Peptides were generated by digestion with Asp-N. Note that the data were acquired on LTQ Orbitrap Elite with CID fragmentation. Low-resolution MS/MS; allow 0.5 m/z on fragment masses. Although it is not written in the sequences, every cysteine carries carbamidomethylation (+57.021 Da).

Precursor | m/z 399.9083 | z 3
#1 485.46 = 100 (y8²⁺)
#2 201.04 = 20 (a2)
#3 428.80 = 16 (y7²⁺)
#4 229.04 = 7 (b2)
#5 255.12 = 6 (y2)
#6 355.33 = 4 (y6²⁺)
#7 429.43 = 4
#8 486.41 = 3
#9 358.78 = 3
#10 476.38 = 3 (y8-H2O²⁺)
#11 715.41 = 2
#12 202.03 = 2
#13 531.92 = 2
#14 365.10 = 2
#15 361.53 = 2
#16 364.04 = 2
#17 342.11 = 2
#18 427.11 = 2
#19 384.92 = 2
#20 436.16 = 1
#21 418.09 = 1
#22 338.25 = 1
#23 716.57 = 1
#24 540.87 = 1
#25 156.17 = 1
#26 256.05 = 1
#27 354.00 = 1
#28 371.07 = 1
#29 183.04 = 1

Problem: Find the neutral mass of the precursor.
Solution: In daltons, 1196.703, from (m/z − 1.00728) × 3.

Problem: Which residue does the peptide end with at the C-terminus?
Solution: Valine, i.e. V.

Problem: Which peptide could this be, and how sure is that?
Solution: DIIFGRLKHV
Confidence: 99%